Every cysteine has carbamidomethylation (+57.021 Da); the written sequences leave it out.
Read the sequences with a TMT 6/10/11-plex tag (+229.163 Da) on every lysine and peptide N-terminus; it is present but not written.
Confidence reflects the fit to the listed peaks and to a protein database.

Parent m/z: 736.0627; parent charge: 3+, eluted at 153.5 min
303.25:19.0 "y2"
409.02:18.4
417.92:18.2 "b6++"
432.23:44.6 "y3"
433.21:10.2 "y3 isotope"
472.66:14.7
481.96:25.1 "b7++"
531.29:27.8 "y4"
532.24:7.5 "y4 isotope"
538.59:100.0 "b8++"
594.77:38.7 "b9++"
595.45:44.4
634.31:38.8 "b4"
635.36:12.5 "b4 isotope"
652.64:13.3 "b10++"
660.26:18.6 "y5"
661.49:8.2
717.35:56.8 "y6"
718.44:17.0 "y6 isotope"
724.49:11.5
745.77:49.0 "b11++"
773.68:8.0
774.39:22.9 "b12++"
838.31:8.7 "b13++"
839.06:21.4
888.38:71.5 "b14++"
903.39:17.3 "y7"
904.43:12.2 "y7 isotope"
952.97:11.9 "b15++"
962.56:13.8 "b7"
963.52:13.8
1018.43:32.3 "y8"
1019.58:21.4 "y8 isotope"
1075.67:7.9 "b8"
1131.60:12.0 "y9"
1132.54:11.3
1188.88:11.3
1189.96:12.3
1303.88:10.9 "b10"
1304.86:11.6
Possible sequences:
- YVAAVTQLIDWGEVEQR [0.99]
Precursor mass error: +1.4 ppm
Share of listed intensity explained: 80%
Backbone bonds with an ion: 11 of 16
Order not fixed by the main ion series: Y1-A4, V5-T6, Q16-R17

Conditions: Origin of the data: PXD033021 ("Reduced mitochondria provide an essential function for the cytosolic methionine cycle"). Species of origin: Paratrimastix pyriformis. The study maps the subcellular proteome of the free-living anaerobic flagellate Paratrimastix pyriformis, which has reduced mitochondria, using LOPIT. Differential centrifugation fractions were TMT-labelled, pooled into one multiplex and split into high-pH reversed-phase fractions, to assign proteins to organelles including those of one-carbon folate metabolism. Experimental condition: material: cells; tmt channels: differential centrifugation subcellular fractions (LOPIT). The digesting enzyme was trypsin. Which instrument and fragmentation? Orbitrap Fusion and CID. Fragment tolerance: 0.5 m/z.